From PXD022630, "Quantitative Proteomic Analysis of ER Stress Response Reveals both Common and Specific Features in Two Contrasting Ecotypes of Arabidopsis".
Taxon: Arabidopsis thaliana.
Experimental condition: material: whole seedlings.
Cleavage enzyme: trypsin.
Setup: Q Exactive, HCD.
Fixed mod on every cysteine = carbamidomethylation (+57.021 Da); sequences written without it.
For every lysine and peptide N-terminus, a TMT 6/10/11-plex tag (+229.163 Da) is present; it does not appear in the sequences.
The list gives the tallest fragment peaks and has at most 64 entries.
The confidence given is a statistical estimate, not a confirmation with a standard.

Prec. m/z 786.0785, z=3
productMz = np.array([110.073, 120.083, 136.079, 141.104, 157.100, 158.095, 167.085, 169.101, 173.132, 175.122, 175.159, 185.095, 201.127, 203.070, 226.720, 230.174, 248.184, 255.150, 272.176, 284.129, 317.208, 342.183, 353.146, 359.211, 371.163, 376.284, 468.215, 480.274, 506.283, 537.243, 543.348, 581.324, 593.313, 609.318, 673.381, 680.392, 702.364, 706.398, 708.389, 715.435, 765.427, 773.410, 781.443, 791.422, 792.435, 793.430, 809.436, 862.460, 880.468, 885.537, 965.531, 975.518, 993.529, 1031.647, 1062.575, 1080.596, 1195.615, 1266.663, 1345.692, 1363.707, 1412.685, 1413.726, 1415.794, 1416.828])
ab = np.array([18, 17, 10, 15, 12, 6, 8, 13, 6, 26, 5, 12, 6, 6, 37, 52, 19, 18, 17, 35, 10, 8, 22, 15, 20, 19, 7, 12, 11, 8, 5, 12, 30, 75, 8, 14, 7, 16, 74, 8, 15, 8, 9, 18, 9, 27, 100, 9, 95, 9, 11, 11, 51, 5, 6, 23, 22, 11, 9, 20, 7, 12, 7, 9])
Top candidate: SYEVTPSPADSISSLSFSPR
Certainty: confident
Could also be: none in contention
Mods: only the fixed ones; Intensity explained: 80%; Bond coverage: 17 of 19; Source protein: Protein RAE1 (RAE1, Q38942); Residues: 17-36; Residues the ladder does not order: P6-S7, S11-I12
Matched peaks:
175.122: y1
272.176: y2
359.211: y3
506.283: y4
593.313: y5
706.398: y6
793.430: y7
880.468: y8
1080.596: y10
1195.615: y11
1266.663: y12
317.208: b1
480.274: b2
609.318: b3
708.389: b4
809.436: b5
993.529: b7
158.095: y1-17
255.150: y2-17
342.183: y3-17
862.460: y8-18
1062.575: y10-18
791.422: b5-18
975.518: b7-18
1345.692: b11-18
581.324: a3
680.392: a4
781.443: a5
965.531: a7
141.104: int(PA-28)
157.100: int(PS-28)
167.085: int(PS-18)
169.101: int(PA)
173.132: int(VT-28)
185.095: int(PS)
201.127: int(VT)
203.070: int(DS)
284.129: int(PAD)
371.163: int(SPAD)
468.215: int(PSPAD)
120.083: imm. F
136.079: imm. Y
230.174: intact tag
792.435: b5-18 isotope